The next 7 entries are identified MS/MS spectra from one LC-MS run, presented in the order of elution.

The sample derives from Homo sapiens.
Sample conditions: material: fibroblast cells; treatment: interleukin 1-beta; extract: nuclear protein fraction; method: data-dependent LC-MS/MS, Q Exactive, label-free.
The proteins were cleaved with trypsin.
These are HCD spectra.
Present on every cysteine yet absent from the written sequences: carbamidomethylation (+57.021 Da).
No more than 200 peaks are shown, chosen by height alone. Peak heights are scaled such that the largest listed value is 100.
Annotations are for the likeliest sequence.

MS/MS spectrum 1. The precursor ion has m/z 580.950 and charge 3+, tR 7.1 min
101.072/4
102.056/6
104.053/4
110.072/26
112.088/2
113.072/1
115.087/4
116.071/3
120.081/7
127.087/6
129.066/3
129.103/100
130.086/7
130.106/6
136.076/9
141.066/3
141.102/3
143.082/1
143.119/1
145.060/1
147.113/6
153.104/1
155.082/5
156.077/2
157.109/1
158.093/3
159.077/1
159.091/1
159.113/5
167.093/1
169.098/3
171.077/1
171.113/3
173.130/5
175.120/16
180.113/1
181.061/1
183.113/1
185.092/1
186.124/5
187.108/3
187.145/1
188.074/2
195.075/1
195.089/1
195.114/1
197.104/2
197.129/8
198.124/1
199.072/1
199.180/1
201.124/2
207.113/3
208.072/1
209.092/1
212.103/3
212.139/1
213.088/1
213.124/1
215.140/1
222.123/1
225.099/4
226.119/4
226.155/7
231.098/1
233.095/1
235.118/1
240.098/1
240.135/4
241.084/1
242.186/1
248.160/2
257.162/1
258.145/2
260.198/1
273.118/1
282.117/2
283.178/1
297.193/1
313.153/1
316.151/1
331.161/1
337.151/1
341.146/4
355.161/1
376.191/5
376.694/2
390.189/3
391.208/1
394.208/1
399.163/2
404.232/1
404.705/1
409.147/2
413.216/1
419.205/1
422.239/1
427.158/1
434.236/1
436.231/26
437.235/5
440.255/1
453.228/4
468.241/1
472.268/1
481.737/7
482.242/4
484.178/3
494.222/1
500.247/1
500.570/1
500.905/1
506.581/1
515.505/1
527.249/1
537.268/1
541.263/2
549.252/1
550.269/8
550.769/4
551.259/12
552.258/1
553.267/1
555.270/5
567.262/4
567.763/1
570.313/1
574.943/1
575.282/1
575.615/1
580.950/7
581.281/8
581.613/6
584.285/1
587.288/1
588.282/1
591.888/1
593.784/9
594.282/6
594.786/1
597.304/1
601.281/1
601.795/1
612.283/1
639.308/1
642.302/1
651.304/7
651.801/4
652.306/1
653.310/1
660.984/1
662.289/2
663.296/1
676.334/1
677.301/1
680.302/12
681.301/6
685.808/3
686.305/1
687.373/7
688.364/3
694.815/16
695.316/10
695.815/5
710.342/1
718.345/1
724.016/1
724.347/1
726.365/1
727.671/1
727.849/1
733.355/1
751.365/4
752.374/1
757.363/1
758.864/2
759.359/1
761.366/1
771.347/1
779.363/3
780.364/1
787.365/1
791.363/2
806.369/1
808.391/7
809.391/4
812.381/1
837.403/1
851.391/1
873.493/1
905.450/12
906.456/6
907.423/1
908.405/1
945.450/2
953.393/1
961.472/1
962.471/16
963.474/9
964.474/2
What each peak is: 175.120 y1, 436.231 y4, 551.259 y5, 680.302 y6, 808.391 y7, 404.705 y7(2+), 905.450 y8, 453.228 y8(2+), 962.471 y9, 481.737 y9(2+), 550.269 y10(2+), 593.784 y11(2+), 651.304 y12(2+), 694.815 y13(2+), 758.864 y14(2+), 440.255 b4, 779.363 b7, 390.189 b7(2+), 157.109 y1-H2O, 158.093 y1-NH3, 419.205 y4-NH3, 662.289 y6-H2O, 791.363 y7-NH3, 945.450 y9-NH3, 541.263 y10-H2O(2+), 685.808 y13-H2O(2+), 207.113 b2-H2O, 422.239 b4-H2O, 537.268 b5-H2O, 761.366 b7-H2O, 587.288 b11-NH3(2+), 197.129 a2, 574.943 prec-H2O(3+), 580.950 prec(3+), 127.087 int. GP-CO, 155.082 int. GP, 167.093 int. HG-CO, 195.089 int. HG, 197.104 int. SH-CO, 225.099 int. SH, 226.155 int. PK, 240.135 int. KE-H2O, 242.186 int. LK, 258.145 int. KE, 283.178 int. GPK, 313.153 int. KSD-H2O, 331.161 int. KSD, 427.158 int. SDSH, 527.249 int. PKEDG, 101.072 immonium Q, 102.056 immonium E, 110.072 immonium H, 112.088 immonium R-NH3, 120.081 immonium F, 437.235 y4 iso1, 482.242 y9(2+) iso1, 550.769 y10(2+) iso1, 552.258 y5 iso1, 575.282 prec-H2O(3+) iso1, 575.615 prec-H2O(3+) iso2, 581.281 prec(3+) iso1, 581.613 prec(3+) iso2, 594.282 y11(2+) iso1, 594.786 y11(2+) iso2, 651.801 y12(2+) iso1, 652.306 y12(2+) iso2, 663.296 y6-H2O iso1, 681.301 y6 iso1, 686.305 y13-H2O(2+) iso1, 695.316 y13(2+) iso1, 695.815 y13(2+) iso2, 780.364 b7 iso1, 809.391 y7 iso1, 906.456 y8 iso1, 963.474 y9 iso1, 964.474 y9 iso2
Proposed peptide: (pyro)-QLKSDSHGPKEDGGFR
P(correct): 0.99

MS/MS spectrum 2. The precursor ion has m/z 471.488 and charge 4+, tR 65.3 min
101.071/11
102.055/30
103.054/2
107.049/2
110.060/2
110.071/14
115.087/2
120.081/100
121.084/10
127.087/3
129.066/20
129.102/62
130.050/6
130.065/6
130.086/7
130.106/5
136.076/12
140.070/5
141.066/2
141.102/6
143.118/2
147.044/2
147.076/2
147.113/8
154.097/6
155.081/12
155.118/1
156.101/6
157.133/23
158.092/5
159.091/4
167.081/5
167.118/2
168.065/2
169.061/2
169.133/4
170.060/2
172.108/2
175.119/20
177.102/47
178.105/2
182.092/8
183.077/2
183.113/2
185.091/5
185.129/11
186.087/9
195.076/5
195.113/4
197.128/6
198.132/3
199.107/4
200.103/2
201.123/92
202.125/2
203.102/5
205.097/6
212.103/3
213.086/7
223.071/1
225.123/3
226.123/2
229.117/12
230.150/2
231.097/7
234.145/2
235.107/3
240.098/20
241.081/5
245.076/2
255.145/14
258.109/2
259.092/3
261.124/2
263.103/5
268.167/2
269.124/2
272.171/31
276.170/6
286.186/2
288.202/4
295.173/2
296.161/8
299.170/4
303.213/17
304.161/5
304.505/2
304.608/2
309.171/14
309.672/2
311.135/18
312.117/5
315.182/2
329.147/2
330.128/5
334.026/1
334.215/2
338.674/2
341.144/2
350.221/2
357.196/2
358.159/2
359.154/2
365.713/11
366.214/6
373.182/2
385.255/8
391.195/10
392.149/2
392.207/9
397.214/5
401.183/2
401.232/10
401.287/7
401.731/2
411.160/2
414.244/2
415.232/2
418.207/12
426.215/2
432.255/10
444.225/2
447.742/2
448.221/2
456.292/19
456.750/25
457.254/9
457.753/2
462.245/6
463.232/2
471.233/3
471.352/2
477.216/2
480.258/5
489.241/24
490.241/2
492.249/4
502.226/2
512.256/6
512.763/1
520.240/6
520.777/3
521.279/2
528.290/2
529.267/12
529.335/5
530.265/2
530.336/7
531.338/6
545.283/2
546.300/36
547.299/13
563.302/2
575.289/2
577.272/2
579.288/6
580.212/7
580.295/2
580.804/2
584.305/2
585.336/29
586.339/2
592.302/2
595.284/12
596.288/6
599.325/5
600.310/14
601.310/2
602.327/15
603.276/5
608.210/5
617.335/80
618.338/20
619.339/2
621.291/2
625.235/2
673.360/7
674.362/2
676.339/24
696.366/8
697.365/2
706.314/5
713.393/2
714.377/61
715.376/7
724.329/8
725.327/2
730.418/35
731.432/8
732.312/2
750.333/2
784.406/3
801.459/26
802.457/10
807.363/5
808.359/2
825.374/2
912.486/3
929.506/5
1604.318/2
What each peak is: 147.113 y1, 303.213 y2, 432.255 y3, 546.300 y4, 617.335 y5, 309.171 y5(2+), 730.418 y6, 365.713 y6(2+), 801.459 y7, 401.232 y7(2+), 929.506 y8, 205.097 b2, 480.258 b4, 595.284 b5, 724.329 b6, 825.374 b7, 129.102 y1-H2O, 130.086 y1-NH3, 286.186 y2-NH3, 414.244 y3-H2O, 415.232 y3-NH3, 528.290 y4-H2O, 529.267 y4-NH3, 599.325 y5-H2O, 600.310 y5-NH3, 713.393 y6-NH3, 357.196 y6-NH3(2+), 912.486 y8-NH3, 456.750 y8-NH3(2+), 520.777 y9-H2O(2+), 315.182 b3-H2O, 158.092 b3-H2O(2+), 462.245 b4-H2O, 463.232 b4-NH3, 577.272 b5-H2O, 706.314 b6-H2O, 807.363 b7-H2O, 177.102 a2, 299.170 int. LAN, 311.135 int. EQA-H2O, 329.147 int. EQA, 341.144 int. TEQ-H2O, 359.154 int. TEQ, 391.195 int. KFD, 471.233 int. ANER, 520.240 int. KFDE, 101.071 immonium Q, 102.055 immonium E, 120.081 immonium F, 121.084 immonium F iso1, 178.105 a2 iso1, 309.672 y5(2+) iso1, 366.214 y6(2+) iso1, 401.731 y7(2+) iso1, 457.254 y8-NH3(2+) iso1, 457.753 y8-NH3(2+) iso2, 521.279 y9-H2O(2+) iso1, 530.265 y4-NH3 iso1, 547.299 y4 iso1, 596.288 b5 iso1, 601.310 y5-NH3 iso1, 618.338 y5 iso1, 619.339 y5 iso2, 725.327 b6 iso1, 802.457 y7 iso1
Proposed peptide: GFKFDETEQALANERK
P(correct): 0.99

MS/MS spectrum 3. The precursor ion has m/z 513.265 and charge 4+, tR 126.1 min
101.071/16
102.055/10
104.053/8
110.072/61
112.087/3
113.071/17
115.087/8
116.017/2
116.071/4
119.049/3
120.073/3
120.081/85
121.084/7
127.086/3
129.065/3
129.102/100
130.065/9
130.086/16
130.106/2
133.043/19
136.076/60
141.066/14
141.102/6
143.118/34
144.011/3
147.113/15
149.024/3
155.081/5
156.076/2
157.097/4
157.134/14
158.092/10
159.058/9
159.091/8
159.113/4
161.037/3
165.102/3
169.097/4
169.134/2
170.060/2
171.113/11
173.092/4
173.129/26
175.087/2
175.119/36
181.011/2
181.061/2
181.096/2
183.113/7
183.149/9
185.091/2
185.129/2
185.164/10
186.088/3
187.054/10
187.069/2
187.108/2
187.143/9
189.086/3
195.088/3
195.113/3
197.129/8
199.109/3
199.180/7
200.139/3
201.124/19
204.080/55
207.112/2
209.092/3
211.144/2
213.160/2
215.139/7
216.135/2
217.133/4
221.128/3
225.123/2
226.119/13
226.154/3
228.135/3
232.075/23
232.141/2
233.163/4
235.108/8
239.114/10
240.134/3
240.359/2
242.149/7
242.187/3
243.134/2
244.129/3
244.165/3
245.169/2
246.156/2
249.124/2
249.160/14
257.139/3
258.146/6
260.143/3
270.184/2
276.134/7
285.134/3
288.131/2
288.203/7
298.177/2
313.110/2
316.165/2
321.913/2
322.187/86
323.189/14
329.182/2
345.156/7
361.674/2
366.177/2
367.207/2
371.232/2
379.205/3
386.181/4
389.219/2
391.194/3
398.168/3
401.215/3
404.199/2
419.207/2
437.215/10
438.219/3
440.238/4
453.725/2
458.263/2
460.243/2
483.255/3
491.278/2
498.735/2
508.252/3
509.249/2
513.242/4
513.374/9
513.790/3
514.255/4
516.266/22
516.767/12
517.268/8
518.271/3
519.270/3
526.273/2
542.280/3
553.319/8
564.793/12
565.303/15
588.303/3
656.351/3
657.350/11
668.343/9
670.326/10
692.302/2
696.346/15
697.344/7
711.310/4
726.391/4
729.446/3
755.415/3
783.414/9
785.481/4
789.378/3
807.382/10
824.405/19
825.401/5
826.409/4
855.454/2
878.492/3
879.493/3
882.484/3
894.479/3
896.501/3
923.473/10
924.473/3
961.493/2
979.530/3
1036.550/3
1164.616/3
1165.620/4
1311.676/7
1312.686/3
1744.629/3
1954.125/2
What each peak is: 175.119 y1, 322.187 y2, 437.215 y3, 565.303 y4, 696.346 y5, 824.405 y6, 923.473 y7, 1036.550 y8, 1164.616 y9, 1311.676 y10, 656.351 y10(2+), 232.075 b2, 345.156 b3, 158.092 y1-NH3, 419.207 y3-H2O, 807.382 y6-NH3, 404.199 y6-NH3(2+), 453.725 y7-NH3(2+), 498.735 b9-H2O(2+), 133.043 a1, 204.080 a2, 240.134 int. GVT-H2O, 242.149 int. AIG, 258.146 int. GVT, 386.181 int. THF, 389.219 int. FQL, 391.194 int. KDF, 526.273 int. HFQL, 101.071 immonium Q, 104.053 immonium M, 110.072 immonium H, 112.087 immonium R-NH3, 120.081 immonium F, 121.084 immonium F iso1, 323.189 y2 iso1, 438.219 y3 iso1, 697.344 y5 iso1, 825.401 y6 iso1, 826.409 y6 iso2, 924.473 y7 iso1, 1312.686 y10 iso1
Proposed peptide: CAIGVTHFQLVQMKDFR
P(correct): 0.99

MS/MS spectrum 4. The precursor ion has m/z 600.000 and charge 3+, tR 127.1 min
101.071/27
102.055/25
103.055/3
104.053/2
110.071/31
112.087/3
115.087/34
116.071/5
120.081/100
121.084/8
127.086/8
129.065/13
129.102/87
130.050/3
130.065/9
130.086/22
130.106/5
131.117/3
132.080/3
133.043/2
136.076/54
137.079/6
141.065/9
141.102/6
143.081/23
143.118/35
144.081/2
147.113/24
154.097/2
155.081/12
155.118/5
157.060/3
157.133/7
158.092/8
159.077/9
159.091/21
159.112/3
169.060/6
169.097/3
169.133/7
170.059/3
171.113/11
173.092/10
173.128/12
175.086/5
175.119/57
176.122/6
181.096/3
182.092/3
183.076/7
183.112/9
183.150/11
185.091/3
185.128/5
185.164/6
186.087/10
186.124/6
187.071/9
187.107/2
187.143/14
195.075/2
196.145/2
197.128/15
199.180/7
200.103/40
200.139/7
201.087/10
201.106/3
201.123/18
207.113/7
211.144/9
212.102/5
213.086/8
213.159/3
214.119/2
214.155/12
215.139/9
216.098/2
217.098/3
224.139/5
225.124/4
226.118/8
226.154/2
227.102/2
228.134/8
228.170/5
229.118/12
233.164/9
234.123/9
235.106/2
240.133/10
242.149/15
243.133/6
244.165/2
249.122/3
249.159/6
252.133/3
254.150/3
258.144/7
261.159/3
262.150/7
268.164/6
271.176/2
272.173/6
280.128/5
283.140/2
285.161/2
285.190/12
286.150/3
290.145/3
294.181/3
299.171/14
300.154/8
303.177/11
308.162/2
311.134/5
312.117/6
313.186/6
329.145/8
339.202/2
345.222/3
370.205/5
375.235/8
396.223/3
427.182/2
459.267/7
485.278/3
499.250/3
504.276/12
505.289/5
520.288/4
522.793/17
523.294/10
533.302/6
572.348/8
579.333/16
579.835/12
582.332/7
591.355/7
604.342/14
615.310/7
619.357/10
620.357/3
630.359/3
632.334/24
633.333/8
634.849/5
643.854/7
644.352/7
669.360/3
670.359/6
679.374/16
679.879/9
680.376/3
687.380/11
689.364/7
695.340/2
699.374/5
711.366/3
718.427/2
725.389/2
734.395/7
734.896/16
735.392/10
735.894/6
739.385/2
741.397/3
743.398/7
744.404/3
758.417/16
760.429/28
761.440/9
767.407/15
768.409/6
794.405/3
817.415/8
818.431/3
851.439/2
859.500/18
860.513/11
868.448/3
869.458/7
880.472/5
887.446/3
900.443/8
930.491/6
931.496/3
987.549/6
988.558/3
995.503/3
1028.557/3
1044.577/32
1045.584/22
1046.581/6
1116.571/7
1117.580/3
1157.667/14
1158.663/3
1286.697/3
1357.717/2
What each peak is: 175.119 y1, 262.150 y2, 375.235 y3, 504.276 y4, 632.334 y5, 760.429 y6, 859.500 y7, 987.549 y8, 1044.577 y9, 522.793 y9(2+), 1157.667 y10, 579.333 y10(2+), 1286.697 y11, 643.854 y11(2+), 679.374 y12(2+), 743.398 y13(2+), 143.081 b2, 200.103 b3, 313.186 b4, 158.092 y1-NH3, 615.310 y5-NH3, 308.162 y5-NH3(2+), 485.278 y8-H2O(2+), 634.849 y11-H2O(2+), 734.395 y13-H2O(2+), 734.896 y13-NH3(2+), 182.092 b3-H2O, 794.405 b9-NH3, 115.087 a2, 285.190 a4, 242.149 int. AGL, 299.171 int. GLQ, 300.154 int. EIG, 311.134 int. QAE-H2O, 329.145 int. QAE, 370.205 int. AGLQ, 101.071 immonium Q, 102.055 immonium E, 112.087 immonium R-NH3, 176.122 y1 iso1, 201.106 b3 iso1, 523.294 y9(2+) iso1, 579.835 y10(2+) iso1, 633.333 y5 iso1, 644.352 y11(2+) iso1, 679.879 y12(2+) iso1, 680.376 y12(2+) iso2, 735.392 y13-NH3(2+) iso1, 735.894 y13-NH3(2+) iso2, 988.558 y8 iso1, 1045.584 y9 iso1, 1046.581 y9 iso2, 1158.663 y10 iso1
Proposed peptide: AAGLQAEIGQVKQELSR
P(correct): 0.99

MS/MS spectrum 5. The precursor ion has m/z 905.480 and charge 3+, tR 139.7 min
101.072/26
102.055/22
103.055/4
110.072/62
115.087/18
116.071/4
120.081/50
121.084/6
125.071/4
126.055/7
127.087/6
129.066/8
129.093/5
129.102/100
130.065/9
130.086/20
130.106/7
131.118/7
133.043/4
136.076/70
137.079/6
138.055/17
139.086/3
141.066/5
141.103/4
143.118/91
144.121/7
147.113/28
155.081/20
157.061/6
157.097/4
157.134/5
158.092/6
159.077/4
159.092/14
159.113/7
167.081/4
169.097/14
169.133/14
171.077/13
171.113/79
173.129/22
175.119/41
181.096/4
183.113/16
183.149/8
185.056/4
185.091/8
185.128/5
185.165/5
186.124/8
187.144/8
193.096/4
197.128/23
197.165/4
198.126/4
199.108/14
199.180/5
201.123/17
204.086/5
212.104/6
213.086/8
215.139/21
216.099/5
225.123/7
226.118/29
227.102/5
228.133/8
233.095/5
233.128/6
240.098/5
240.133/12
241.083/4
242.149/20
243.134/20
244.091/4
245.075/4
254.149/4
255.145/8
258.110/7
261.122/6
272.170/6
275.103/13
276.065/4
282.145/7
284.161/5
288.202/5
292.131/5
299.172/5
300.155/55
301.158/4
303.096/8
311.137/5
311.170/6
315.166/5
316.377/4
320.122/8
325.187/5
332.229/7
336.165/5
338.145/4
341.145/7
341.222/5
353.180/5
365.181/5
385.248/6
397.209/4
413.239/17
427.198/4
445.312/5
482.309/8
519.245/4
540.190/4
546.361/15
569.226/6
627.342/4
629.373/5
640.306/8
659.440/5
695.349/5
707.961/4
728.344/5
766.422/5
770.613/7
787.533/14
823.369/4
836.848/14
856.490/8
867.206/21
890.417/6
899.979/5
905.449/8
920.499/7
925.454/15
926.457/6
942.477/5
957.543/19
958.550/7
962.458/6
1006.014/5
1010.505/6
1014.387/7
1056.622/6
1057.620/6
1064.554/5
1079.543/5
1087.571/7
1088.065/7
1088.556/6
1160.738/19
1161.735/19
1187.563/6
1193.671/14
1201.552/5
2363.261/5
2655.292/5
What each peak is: 147.113 y1, 332.229 y3, 445.312 y4, 546.361 y5, 659.440 y6, 787.533 y7, 1160.738 y10, 1087.571 y19(2+), 171.113 b2, 300.155 b3, 413.239 b4, 129.102 y1-H2O, 130.086 y1-NH3, 282.145 b3-H2O, 143.118 a2, 341.145 int. PQD, 101.072 immonium Q, 102.055 immonium E, 133.043 immonium C(cam), 136.076 immonium Y, 130.106 y1-H2O iso1, 137.079 immonium Y iso1, 144.121 a2 iso1, 301.158 b3 iso1, 1088.065 y19(2+) iso1, 1161.735 y10 iso1
Proposed peptide: GLELQPQDNNGLCDPYIKITLGKK
P(correct): 0.90

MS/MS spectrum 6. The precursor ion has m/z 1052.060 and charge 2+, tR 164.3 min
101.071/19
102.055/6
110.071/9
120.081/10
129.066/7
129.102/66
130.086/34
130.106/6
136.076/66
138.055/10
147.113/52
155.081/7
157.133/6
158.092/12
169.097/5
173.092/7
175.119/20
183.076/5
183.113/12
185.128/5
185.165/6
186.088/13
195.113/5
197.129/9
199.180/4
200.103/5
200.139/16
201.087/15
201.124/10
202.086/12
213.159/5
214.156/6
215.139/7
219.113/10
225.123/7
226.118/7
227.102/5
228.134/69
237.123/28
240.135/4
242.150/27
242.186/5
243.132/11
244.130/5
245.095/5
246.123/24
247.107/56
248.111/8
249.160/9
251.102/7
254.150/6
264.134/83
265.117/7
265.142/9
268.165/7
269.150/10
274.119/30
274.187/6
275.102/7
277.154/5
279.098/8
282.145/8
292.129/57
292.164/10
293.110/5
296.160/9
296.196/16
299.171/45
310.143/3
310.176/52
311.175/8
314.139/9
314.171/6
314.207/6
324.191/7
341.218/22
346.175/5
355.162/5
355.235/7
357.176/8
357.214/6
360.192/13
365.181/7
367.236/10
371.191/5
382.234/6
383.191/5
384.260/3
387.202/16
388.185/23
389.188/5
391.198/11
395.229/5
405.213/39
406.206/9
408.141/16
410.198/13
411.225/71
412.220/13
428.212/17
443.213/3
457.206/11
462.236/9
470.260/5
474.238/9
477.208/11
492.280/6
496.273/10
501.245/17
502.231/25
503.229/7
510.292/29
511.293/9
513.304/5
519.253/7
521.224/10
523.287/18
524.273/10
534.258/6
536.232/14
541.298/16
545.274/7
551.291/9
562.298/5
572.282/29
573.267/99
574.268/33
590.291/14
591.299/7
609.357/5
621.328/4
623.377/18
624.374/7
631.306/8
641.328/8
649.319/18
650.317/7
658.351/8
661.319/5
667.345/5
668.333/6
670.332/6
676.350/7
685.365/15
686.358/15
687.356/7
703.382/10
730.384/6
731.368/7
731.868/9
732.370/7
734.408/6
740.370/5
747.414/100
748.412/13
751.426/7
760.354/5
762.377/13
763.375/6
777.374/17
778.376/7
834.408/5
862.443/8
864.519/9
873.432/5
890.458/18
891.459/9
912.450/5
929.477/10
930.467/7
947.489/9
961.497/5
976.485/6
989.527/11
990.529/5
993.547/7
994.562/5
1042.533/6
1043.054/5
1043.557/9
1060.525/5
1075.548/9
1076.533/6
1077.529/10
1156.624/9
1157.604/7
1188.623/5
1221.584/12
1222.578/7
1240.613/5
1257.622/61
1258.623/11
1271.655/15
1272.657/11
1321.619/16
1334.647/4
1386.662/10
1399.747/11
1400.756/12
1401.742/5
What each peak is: 147.113 y1, 310.176 y2, 411.225 y3, 510.292 y4, 623.377 y5, 864.519 y7, 1156.624 y9, 1271.655 y10, 1399.747 y11, 292.129 b2, 405.213 b3, 519.253 b4, 590.291 b5, 703.382 b6, 676.350 b11(2+), 740.370 b12(2+), 129.102 y1-H2O, 130.086 y1-NH3, 292.164 y2-H2O, 492.280 y4-H2O, 734.408 y6-NH3, 274.119 b2-H2O, 275.102 b2-NH3, 387.202 b3-H2O, 388.185 b3-NH3, 501.245 b4-H2O, 502.231 b4-NH3, 572.282 b5-H2O, 573.267 b5-NH3, 685.365 b6-H2O, 929.477 b8-NH3, 1221.584 b10-NH3, 667.345 b11-H2O(2+), 731.368 b12-H2O(2+), 731.868 b12-NH3(2+), 101.071 a1, 264.134 a2, 562.298 a5, 1043.054 prec-NH3(2+), 157.133 int. AI-CO, 158.092 int. NA-CO, 183.113 int. VT-H2O, 185.128 int. AI, 185.165 int. LV-CO, 186.088 int. NA, 200.139 int. IN-CO, 201.124 int. VT, 213.159 int. LV, 214.156 int. LQ-CO, 215.139 int. EL-CO, 225.123 int. EL-H2O, 228.134 int. IN, 237.123 int. TY-CO, 242.150 int. LQ, 242.186 int. IK, 243.132 int. EL, 244.130 int. KD, 247.107 int. TY-H2O, 249.160 int. YI-CO, 251.102 int. DY-CO, 265.117 int. TY, 277.154 int. YI, 279.098 int. DY, 296.196 int. LVT-H2O, 299.171 int. INA, 314.207 int. LVT, 341.218 int. QLV, 355.235 int. LQL, 357.214 int. IKD, 371.191 int. ELQ, 391.198 int. YIN, 408.141 int. DYE, 462.236 int. YINA, 521.224 int. DYEL, 534.258 int. YELQ, 536.232 int. KDYE, 102.055 immonium E, 136.076 immonium Y, 130.106 y1-H2O iso1, 248.111 int. TY-H2O iso1, 389.188 b3-NH3 iso1, 511.293 y4 iso1, 574.268 b5-NH3 iso1, 591.299 b5 iso1, 732.370 b12-NH3(2+) iso1, 1043.557 prec-NH3(2+) iso1, 1222.578 b10-NH3 iso1, 1272.657 y10 iso1, 1400.756 y11 iso1
Proposed peptide: QYINAIKDYELQLVTYK picked at isotope +1
P(correct): 0.90

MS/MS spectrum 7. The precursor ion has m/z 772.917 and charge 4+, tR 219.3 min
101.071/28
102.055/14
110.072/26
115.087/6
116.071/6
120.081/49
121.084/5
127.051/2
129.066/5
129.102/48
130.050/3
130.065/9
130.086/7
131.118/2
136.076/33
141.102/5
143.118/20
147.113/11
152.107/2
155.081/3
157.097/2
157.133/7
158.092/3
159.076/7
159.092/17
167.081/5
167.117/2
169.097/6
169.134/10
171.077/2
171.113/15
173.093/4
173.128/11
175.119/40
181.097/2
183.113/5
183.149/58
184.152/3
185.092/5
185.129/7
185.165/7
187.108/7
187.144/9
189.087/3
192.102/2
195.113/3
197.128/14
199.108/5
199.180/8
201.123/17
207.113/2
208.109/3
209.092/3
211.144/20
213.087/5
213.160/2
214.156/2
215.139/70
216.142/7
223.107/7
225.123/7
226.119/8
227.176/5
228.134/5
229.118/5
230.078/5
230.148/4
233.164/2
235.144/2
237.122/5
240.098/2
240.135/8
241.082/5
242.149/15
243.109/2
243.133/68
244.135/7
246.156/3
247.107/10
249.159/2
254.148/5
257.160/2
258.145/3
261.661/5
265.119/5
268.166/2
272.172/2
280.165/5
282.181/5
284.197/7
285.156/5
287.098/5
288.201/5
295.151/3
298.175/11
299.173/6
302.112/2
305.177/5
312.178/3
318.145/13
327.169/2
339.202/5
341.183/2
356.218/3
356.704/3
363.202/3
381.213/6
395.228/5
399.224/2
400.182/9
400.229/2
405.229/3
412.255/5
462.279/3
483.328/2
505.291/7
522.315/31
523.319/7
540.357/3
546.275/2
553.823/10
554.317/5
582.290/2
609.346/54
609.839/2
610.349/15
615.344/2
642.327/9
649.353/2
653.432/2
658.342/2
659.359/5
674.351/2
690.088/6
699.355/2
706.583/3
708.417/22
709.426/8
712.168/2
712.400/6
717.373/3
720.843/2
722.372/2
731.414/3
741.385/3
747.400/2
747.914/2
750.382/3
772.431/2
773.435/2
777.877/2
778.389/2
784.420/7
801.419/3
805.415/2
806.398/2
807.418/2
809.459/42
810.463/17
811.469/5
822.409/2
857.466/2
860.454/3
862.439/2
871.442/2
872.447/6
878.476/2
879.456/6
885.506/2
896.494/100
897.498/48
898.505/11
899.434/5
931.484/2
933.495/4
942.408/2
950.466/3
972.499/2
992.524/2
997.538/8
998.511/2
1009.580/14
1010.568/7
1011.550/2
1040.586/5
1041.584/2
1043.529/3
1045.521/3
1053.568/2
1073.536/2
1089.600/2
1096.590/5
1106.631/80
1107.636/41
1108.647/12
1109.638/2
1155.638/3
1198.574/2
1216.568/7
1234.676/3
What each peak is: 175.119 y1, 312.178 y2, 522.315 y4, 261.661 y4(2+), 609.346 y5, 305.177 y5(2+), 708.417 y6, 809.459 y7, 896.494 y8, 1009.580 y9, 505.291 y9(2+), 1106.631 y10, 553.823 y10(2+), 992.524 y27(3+), 243.133 b2, 356.218 b3, 871.442 b16(2+), 158.092 y1-NH3, 295.151 y2-NH3, 878.476 y8-H2O, 1089.600 y10-NH3, 225.123 b2-H2O, 395.228 b4-H2O, 720.843 b13-H2O(2+), 777.877 b14-NH3(2+), 862.439 b16-H2O(2+), 215.139 a2, 143.118 int. LG-CO, 155.081 int. AT-H2O, 157.097 int. SP-CO, 159.076 int. SA, 167.081 int. SP-H2O, 169.097 int. VS-H2O, 171.077 int. ST-H2O, 171.113 int. LG, 173.093 int. AT, 173.128 int. IS-CO, 183.113 int. IS-H2O, 183.149 int. PI-CO, 185.092 int. SP, 187.108 int. VS, 189.087 int. ST, 199.180 int. LL-CO, 201.123 int. IS, 211.144 int. PI, 214.156 int. QL-CO, 226.119 int. QP, 227.176 int. LL, 230.078 int. ND, 230.148 int. TK, 242.149 int. QL, 257.160 int. KQ, 280.165 int. PIS-H2O, 284.197 int. LLG, 285.156 int. LGN, 287.098 int. GND, 298.175 int. PIS, 299.173 int. GLQ, 302.112 int. DW, 339.202 int. LQP, 399.224 int. PIST, 400.182 int. LGND, 412.255 int. QLLG, 483.328 int. KQLL, 101.071 immonium Q, 102.055 immonium E, 110.072 immonium H, 159.092 immonium W, 184.152 int. PI-CO iso1, 216.142 a2 iso1, 244.135 b2 iso1, 523.319 y4 iso1, 610.349 y5 iso1, 709.426 y6 iso1, 810.463 y7 iso1, 811.469 y7 iso2, 897.498 y8 iso1, 898.505 y8 iso2, 1107.636 y10 iso1, 1108.647 y10 iso2
Proposed peptide: LELGNDWDSATKQLLGLQPISTVSPLHR
P(correct): 0.90